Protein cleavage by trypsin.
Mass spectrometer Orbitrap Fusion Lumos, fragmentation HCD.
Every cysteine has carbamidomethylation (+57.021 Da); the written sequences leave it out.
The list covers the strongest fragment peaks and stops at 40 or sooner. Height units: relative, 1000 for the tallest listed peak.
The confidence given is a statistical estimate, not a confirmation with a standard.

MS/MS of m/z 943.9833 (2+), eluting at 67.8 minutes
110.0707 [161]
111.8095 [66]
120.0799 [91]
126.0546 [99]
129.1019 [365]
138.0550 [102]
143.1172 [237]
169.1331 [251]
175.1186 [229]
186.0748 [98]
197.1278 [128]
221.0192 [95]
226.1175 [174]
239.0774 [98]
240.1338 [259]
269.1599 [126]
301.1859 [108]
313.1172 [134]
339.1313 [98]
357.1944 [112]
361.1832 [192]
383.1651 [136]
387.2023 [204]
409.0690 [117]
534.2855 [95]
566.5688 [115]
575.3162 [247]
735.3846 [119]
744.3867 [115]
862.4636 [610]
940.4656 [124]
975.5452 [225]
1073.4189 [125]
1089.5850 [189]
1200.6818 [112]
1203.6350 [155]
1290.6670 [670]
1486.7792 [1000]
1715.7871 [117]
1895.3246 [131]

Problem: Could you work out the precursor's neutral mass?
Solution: It is 1885.952 Da, since (m/z − 1.00728) × 2 gives that value.

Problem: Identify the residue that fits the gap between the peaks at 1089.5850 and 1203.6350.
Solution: The observed gap, 114.0500, agrees with the residue mass of asparagine (N), 114.0429.

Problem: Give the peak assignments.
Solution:
  175.1186 y1 +R
  361.1832 y3 +GE
  575.3162 y5 +TI
  862.4636 y8 +SSL
  975.5452 y9 +I
  1089.5850 y10 +N
  1203.6350 y11 +N
  1290.6670 y12 +S
  1486.7792 y14 +PV
  735.3846 y14-NH3(2+)
  313.1172 b4-NH3
  383.1651 b5-H2O
  169.1331 PV-CO internal
  197.1278 PV internal
  226.1175 GAP internal

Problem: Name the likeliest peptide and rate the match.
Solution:
* TNGGAPVSNNISSLTIGER (0.99)

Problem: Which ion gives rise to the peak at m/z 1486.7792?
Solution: At m/z 1486.7792: y14, corresponding to the last 14 residues (PVSNNISSLTIGER), charge 1+.

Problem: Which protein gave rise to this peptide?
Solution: Catalase-3 (CAT3, Q42547), residues 19 to 37 (not unique: other genes encoding it, 4).

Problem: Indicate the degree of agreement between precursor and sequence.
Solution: The theoretical m/z is 943.9820, which gives an error of +1.4 ppm.